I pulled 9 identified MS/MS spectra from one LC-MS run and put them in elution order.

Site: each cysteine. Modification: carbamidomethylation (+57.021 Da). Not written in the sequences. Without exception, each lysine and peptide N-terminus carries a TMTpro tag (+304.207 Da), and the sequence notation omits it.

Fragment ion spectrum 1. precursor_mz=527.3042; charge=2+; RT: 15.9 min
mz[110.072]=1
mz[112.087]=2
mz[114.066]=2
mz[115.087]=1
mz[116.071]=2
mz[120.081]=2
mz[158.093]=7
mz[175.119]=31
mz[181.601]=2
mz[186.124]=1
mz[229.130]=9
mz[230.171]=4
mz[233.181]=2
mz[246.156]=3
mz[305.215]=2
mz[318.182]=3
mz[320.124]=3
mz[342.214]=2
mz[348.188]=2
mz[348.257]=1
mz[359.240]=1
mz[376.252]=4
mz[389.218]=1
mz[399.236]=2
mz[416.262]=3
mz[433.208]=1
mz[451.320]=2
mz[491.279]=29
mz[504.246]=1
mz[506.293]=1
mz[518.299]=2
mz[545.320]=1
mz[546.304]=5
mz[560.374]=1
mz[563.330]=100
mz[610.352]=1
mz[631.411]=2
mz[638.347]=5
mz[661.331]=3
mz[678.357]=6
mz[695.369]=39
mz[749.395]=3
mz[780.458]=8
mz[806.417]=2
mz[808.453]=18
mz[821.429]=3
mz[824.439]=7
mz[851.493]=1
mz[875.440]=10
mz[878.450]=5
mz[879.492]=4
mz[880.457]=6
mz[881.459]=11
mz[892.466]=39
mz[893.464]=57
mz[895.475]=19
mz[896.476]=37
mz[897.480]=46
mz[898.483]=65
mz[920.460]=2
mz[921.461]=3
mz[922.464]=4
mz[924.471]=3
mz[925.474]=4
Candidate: ADFGLAR (confidence 99%)
Peak labels: 175.119 is y1; 246.156 is y2; 359.240 is y3; 416.262 is y4; 563.330 is y5; 678.357 is y6; 376.252 is b1; 491.279 is b2; 638.347 is b3; 695.369 is b4; 808.453 is b5; 879.492 is b6; 158.093 is y1-NH3; 229.130 is y2-NH3; 342.214 is y3-NH3; 399.236 is y4-NH3; 546.304 is y5-NH3; 661.331 is y6-NH3; 348.257 is a1; 610.352 is a3; 780.458 is a5; 851.493 is a6; 518.299 is parent-H2O++; 318.182 is FGL internal; 320.124 is DFG internal; 389.218 is FGLA internal; 433.208 is DFGL internal; 112.087 is imm R-NH3; 120.081 is imm F; 305.215 is whole tag

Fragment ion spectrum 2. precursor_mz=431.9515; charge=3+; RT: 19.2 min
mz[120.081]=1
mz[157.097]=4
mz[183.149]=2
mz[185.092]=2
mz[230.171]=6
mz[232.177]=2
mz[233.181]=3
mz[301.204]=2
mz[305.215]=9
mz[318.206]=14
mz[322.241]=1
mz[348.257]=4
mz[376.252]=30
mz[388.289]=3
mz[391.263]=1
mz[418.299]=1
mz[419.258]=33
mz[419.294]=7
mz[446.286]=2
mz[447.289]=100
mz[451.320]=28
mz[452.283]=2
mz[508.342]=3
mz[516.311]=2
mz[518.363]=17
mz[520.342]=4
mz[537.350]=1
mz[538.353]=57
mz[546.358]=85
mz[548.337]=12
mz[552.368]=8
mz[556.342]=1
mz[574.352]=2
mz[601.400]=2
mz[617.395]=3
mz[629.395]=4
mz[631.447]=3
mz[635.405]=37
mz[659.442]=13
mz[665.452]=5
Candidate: AAVLPSK (confidence 99%)
Peak labels: 451.320 is y1; 538.353 is y2; 635.405 is y3; 318.206 is y3++; 376.252 is b1; 447.289 is b2; 546.358 is b3; 659.442 is b4; 520.342 is y2-H2O; 617.395 is y3-H2O; 348.257 is a1; 419.294 is a2; 518.363 is a3; 631.447 is a4; 157.097 is PS-CO internal; 185.092 is PS internal; 305.215 is whole tag

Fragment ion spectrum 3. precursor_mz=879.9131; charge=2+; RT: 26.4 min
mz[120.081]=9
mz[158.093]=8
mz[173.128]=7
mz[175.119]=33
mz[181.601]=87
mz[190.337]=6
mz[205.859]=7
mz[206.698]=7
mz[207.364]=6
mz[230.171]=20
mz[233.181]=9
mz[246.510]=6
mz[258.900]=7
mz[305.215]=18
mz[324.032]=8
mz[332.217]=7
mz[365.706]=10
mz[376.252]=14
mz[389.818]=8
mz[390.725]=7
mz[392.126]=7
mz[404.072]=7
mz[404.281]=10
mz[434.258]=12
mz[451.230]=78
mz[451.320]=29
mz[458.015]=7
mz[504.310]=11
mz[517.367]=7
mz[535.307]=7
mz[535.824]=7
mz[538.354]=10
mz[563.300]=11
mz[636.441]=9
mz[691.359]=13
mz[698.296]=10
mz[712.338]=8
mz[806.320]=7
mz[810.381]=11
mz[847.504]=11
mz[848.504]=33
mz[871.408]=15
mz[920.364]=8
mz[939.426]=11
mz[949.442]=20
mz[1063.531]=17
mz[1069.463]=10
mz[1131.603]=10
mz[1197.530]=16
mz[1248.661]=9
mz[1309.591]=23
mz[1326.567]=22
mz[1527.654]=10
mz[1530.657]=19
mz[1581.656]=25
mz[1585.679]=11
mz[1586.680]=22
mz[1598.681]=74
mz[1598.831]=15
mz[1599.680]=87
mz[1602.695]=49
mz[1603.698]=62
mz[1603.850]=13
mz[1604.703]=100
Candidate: EEQEELMDFER (confidence 99%)
Peak labels: 175.119 is y1; 451.230 is y3; 810.381 is y6; 939.426 is y7; 434.258 is b1; 563.300 is b2; 691.359 is b3; 949.442 is b5; 158.093 is y1-NH3; 535.307 is a2; 871.408 is parent-NH3++; 120.081 is imm F; 305.215 is whole tag

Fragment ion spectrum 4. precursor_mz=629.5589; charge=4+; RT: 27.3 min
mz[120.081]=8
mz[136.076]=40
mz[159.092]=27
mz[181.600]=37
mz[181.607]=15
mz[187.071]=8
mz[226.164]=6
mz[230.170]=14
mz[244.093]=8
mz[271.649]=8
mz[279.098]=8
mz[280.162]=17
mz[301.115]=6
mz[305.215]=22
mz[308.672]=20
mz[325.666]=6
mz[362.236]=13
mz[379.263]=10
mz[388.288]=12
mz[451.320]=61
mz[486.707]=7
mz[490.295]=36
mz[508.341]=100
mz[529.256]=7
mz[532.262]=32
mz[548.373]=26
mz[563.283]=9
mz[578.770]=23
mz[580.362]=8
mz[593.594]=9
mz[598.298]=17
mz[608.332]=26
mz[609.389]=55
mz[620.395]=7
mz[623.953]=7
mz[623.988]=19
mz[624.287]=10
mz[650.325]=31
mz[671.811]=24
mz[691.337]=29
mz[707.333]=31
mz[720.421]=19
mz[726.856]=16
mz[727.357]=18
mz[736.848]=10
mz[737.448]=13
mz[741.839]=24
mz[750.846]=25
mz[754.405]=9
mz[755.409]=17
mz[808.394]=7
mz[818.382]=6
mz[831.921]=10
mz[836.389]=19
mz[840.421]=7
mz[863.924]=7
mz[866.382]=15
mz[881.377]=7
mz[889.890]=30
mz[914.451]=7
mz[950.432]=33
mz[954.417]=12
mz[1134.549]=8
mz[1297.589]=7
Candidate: GQCGENLAWASYDQTGK plus a sodium ion in place of a proton (+21.982 Da), site not determined (confidence 90%)
Peak labels: 451.320 is y1; 226.164 is y1++; 508.341 is y2; 609.389 is y3; 737.448 is y4; 598.298 is y8++; 691.337 is y9++; 726.856 is y10++; 840.421 is y12++; 362.236 is b1; 490.295 is b2; 650.325 is b3; 836.389 is b5; 950.432 is b6; 1134.549 is b8; 720.421 is y4-NH3; 818.382 is b5-H2O; 808.394 is a5; 187.071 is GE internal; 244.093 is EN internal; 301.115 is GEN internal; 136.076 is imm Y; 159.092 is imm W; 305.215 is whole tag; 727.357 is y10++ isotope

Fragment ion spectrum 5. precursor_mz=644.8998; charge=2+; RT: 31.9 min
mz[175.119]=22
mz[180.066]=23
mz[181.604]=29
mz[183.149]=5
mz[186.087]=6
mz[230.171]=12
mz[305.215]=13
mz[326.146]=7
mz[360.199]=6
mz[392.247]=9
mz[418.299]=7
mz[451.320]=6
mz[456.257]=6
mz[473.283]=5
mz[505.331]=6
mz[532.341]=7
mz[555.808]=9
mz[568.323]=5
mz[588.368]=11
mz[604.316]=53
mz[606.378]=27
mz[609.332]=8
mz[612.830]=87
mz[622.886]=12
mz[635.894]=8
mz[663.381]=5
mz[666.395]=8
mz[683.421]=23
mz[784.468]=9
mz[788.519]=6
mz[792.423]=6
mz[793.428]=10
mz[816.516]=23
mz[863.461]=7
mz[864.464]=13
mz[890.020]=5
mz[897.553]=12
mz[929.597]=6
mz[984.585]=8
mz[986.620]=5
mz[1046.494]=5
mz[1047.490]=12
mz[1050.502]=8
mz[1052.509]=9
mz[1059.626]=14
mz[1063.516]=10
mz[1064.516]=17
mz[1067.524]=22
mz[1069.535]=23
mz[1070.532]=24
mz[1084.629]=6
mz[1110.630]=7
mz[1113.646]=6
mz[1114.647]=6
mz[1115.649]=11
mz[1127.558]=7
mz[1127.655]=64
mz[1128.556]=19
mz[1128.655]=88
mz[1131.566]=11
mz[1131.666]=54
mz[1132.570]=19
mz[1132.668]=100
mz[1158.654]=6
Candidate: SLTPLLGQR (confidence 99%)
Peak labels: 175.119 is y1; 360.199 is y3; 473.283 is y4; 683.421 is y6; 784.468 is y7; 897.553 is y8; 392.247 is b1; 505.331 is b2; 606.378 is b3; 816.516 is b5; 929.597 is b6; 986.620 is b7; 456.257 is y4-NH3; 666.395 is y6-NH3; 588.368 is b3-H2O; 788.519 is a5; 635.894 is parent-H2O++; 305.215 is whole tag

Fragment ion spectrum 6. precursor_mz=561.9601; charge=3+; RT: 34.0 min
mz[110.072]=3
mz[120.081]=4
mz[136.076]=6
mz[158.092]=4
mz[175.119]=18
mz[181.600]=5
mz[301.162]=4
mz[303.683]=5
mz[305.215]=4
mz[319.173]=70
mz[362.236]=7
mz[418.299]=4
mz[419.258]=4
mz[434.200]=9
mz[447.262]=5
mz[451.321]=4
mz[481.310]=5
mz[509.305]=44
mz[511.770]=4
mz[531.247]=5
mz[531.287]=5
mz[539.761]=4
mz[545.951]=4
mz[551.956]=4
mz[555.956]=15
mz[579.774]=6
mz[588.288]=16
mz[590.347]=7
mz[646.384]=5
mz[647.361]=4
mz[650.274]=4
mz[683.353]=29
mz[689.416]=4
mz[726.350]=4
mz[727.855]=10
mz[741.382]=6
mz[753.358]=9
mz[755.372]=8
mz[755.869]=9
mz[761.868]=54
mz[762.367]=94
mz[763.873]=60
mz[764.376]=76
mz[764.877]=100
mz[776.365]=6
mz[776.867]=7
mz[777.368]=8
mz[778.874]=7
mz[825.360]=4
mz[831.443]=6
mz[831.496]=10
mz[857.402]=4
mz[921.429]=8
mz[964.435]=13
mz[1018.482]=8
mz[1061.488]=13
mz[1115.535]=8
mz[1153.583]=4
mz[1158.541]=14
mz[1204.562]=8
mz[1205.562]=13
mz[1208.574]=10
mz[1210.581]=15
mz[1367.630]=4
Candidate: GFPPPVLSEDGSR, carrying a sodium ion in place of a proton (+21.982 Da) at an undetermined site (confidence 90%)
Peak labels: 175.119 is y1; 319.173 is y3; 434.200 is y4; 539.761 is y10++; 588.288 is y11++; 362.236 is b1; 509.305 is b2; 158.092 is y1-NH3; 301.162 is y3-H2O; 964.435 is y9-NH3; 1061.488 is y10-NH3; 531.247 is y10-NH3++; 1158.541 is y11-NH3; 579.774 is y11-NH3++; 481.310 is a2; 555.956 is parent-H2O+++; 120.081 is imm F; 305.215 is whole tag

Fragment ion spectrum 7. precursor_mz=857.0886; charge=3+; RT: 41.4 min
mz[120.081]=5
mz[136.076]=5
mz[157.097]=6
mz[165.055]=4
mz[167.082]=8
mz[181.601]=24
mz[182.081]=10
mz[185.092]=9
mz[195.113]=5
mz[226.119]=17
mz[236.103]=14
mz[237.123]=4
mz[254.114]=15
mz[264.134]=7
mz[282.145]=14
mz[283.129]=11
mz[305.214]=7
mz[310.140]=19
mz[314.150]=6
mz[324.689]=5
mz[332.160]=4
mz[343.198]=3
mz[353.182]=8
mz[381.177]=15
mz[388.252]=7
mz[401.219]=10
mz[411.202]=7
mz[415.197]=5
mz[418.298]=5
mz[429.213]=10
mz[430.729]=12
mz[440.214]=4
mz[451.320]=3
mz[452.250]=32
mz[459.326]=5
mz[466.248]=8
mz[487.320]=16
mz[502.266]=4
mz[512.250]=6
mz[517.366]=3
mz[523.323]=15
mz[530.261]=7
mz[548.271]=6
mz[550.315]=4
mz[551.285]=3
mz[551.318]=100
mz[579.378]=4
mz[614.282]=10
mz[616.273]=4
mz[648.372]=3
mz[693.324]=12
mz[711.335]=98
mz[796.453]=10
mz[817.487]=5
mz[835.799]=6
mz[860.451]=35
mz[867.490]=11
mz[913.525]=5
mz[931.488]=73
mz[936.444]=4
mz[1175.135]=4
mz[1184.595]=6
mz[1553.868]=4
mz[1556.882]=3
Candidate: M(ox)VPPDAPSSVSTGSPQPPSFTY (confidence 90%)
Peak labels: 182.081 is y1; 283.129 is y2; 614.282 is y5; 711.335 is y6; 936.444 is y8; 452.250 is b1; 551.318 is b2; 648.372 is b3; 860.451 is b5; 931.488 is b6; 693.324 is y6-H2O; 487.320 is b2-CH4SO; 796.453 is b5-CH4SO; 867.490 is b6-CH4SO; 1184.595 is b9-H2O; 523.323 is a2; 157.097 is PS-CO internal; 167.082 is PS-H2O internal; 185.092 is PS internal; 195.113 is PP internal; 226.119 is PQ internal; 264.134 is PPS-H2O internal; 282.145 is PPS internal; 310.140 is PPD internal; 314.150 is PSF-H2O internal; 332.160 is PSF internal; 381.177 is PPDA internal; 429.213 is PPSF internal; 530.261 is PPSFT internal; 120.081 is imm F; 136.076 is imm Y; 305.214 is whole tag

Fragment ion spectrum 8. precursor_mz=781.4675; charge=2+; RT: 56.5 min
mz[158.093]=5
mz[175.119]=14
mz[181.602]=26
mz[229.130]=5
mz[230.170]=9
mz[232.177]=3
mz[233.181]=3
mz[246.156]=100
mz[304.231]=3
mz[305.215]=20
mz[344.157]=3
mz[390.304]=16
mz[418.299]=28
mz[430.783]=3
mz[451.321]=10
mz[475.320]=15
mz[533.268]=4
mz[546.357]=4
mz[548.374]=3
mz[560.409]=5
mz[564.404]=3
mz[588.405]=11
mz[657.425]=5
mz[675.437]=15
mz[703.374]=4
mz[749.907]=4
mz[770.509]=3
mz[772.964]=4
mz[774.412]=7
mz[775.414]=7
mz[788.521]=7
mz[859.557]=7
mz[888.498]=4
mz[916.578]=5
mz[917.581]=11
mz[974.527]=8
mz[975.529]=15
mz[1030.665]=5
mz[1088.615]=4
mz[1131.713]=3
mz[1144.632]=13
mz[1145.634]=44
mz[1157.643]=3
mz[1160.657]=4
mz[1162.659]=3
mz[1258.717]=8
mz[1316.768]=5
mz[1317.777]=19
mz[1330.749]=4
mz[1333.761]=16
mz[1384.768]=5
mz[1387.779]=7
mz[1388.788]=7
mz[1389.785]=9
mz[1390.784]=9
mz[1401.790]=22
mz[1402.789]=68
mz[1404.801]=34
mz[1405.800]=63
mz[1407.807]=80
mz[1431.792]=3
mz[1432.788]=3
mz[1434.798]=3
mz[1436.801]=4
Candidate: IGISIAGLTADAR (confidence 99%)
Peak labels: 175.119 is y1; 246.156 is y2; 533.268 is y5; 703.374 is y7; 774.412 is y8; 974.527 is y10; 1144.632 is y12; 418.299 is b1; 475.320 is b2; 588.405 is b3; 675.437 is b4; 788.521 is b5; 859.557 is b6; 916.578 is b7; 1316.768 is b11; 158.093 is y1-NH3; 229.130 is y2-NH3; 344.157 is y3-NH3; 657.425 is b4-H2O; 770.509 is b5-H2O; 390.304 is a1; 560.409 is a3; 305.215 is whole tag

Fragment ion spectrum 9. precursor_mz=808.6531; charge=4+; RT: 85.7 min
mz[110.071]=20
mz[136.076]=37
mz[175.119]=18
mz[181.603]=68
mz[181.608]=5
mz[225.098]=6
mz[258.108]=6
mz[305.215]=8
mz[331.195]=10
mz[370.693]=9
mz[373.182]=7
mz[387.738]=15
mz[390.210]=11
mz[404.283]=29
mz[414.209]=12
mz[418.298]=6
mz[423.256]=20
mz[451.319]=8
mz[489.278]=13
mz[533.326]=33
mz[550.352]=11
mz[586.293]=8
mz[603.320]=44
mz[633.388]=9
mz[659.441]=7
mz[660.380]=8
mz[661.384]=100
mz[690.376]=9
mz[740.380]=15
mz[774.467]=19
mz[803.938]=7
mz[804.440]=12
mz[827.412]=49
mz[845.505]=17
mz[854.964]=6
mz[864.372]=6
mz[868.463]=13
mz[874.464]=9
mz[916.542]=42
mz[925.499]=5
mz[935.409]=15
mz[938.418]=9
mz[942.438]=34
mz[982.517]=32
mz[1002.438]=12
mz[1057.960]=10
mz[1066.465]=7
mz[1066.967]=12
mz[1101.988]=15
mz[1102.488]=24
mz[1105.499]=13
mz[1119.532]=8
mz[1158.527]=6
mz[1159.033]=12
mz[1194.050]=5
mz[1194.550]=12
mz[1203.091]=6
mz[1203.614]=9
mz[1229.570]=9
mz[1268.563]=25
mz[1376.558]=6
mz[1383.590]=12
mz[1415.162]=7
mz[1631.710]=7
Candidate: VEQIAAIAQELNELDYYDSHNVNTR + a sodium ion in place of a proton (+21.982 Da) (site open) (confidence 90%)
Peak labels: 175.119 is y1; 390.210 is y3; 489.278 is y4; 603.320 is y5; 740.380 is y6; 370.693 is y6++; 827.412 is y7; 414.209 is y7++; 942.438 is y8; 1105.499 is y9; 1268.563 is y10; 1383.590 is y11; 1002.438 is y16++; 1066.465 is y17++; 1101.988 is y18++; 1158.527 is y19++; 1194.050 is y20++; 1229.570 is y21++; 404.283 is b1; 533.326 is b2; 661.384 is b3; 774.467 is b4; 845.505 is b5; 916.542 is b6; 373.182 is y3-NH3; 586.293 is y5-NH3; 1057.960 is y17-NH3++; 633.388 is a3; 225.098 is SH internal; 258.108 is EQ internal; 110.071 is imm H; 136.076 is imm Y; 305.215 is whole tag; 1066.967 is y17++ isotope; 1102.488 is y18++ isotope; 1159.033 is y19++ isotope; 1194.550 is y20++ isotope

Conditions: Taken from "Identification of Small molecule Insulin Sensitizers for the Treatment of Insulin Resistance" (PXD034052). The sample is from Mus musculus. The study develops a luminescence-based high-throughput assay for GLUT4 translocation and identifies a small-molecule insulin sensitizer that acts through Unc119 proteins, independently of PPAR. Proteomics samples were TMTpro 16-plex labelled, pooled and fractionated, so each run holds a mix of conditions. Sample details: multiplex: pooled TMTpro-16plex channels of mixed experimental conditions. Protease: trypsin. Spectra were recorded on Orbitrap Eclipse using HCD fragmentation.